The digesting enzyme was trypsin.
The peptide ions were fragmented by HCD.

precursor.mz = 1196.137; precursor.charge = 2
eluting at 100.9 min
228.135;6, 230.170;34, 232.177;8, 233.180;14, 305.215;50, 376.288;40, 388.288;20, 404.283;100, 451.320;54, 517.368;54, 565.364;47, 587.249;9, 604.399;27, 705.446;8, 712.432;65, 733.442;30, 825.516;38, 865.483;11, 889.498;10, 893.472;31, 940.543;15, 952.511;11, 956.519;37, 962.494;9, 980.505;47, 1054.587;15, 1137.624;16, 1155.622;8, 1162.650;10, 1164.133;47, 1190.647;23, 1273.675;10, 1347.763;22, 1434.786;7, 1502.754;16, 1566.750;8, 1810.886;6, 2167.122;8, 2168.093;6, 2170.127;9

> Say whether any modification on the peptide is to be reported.
Yes, it has a TMTpro tag on the N-terminus, carbamidomethylation on C5, oxidation on M9 and a TMTpro tag on K15.

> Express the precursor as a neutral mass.
Subtract 1.00728 from the m/z and multiply the result by 2: 2390.259 Da.

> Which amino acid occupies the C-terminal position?
K = lysine.

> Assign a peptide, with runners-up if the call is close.
  (+304.21)-VLSEC(+57.02)SPLM(+15.99)NDIFNK(+304.21), probability 0.99

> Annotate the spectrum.
451.32: y1; 565.36: y2; 712.43: y3; 825.52: y4; 940.54: y5; 1054.59: y6; 404.28: b1; 517.37: b2; 604.40: b3; 733.44: b4; 893.47: b5; 980.51: b6; 1190.65: b8; 1566.75: b11; 1137.62: y7-CH4SO; 1347.76: y9-CH4SO; 1434.79: y10-CH4SO; 962.49: b6-H2O; 1273.68: b9-CH4SO; 1502.75: b11-CH4SO; 376.29: a1; 705.45: a4; 865.48: a5; 952.51: a6; 1162.65: a8; 1164.13: p-CH4SO²⁺; 587.25: internal PLM(+15.99)ND; 305.22: intact tag

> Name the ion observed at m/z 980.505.
The peak at m/z 980.505 is assigned to b6, which represents the first 6 residues (VLSECS), charge 1+.